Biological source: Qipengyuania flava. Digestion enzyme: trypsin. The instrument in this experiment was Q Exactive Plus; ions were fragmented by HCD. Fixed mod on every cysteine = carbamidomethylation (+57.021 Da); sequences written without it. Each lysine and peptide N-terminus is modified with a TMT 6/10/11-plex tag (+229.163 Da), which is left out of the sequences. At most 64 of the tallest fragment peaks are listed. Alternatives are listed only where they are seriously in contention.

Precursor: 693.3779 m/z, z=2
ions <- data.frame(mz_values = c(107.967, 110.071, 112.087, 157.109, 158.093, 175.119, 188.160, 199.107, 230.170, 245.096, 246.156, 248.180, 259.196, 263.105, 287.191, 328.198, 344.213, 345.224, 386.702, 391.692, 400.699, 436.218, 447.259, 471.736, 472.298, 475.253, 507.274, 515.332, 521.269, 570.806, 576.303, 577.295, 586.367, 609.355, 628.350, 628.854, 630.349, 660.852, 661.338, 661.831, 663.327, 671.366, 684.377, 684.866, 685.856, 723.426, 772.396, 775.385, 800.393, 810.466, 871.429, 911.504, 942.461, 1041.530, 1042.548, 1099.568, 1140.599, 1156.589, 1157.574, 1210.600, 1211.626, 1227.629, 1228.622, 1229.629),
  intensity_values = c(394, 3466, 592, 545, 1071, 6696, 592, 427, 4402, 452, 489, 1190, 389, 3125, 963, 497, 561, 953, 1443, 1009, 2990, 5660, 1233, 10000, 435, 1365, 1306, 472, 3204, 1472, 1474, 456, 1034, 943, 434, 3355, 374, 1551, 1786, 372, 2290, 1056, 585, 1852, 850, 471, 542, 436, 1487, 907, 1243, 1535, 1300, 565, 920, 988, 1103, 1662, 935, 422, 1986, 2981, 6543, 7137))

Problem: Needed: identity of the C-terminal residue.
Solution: Residue: arginine (R).

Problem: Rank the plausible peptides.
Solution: GGMTSHAAVVAR, probability 0.99

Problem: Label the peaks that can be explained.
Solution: H immonium (110.071); R-NH3 immonium (112.087); y1-H2O (157.109); y1-NH3 (158.093); y1 (175.119); intact tag (230.170); y2 (246.156); a1 (259.196); b1 (287.191); y3-NH3 (328.198); b2 (344.213); y3 (345.224); b6-H2O^2+ (391.692); b6^2+ (400.699); b7^2+ (436.218); a3 (447.259); b8^2+ (471.736); b3 (475.253); y5 (515.332); b9^2+ (521.269); b10^2+ (570.806); b4 (576.303); y6 (586.367); b5 (663.327); p-H2O^2+ (684.377); p-NH3^2+ (684.866); y7 (723.426); a6 (772.396); b6 (800.393); b7 (871.429); y9 (911.504); b8 (942.461); b9 (1041.530); y10 (1042.548); y11 (1099.568); b10 (1140.599)

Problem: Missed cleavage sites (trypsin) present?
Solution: No.

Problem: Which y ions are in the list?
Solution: y1, y2, y3, y5, y6, y7, y9, y10 and y11.

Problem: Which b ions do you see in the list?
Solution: b1, b2, b3, b4, b5, b6, b7, b8, b9 and b10.

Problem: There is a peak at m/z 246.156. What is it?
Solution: m/z 246.156 is y2: the last 2 residues (AR), charge 1+.